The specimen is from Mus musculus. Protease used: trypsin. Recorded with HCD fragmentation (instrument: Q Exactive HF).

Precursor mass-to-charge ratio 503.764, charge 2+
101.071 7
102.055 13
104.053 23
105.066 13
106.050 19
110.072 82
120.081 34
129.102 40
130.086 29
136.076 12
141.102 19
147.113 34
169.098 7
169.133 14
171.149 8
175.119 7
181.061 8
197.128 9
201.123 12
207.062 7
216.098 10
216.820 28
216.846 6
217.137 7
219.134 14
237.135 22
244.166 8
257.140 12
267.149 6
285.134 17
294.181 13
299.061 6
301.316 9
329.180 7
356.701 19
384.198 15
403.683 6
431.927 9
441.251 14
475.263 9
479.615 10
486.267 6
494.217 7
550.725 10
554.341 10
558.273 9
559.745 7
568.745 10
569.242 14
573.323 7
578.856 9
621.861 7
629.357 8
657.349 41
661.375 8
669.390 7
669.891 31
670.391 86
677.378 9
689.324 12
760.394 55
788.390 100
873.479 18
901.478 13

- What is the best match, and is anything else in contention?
  #1 VQRAVCMLS - probable

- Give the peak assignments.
  788.39 b7 | 760.39 a7 | 657.35 b6 | 104.05 immonium M | 106.05 y1 | 873.48 a8 | 219.13 y2 | 901.48 b8 | 201.12 y2-H2O | 554.34 b5 | 629.36 a6 | 101.07 immonium Q | 329.18 b6^2

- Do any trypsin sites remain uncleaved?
  Cleavage did not occur after R3; the total is 1.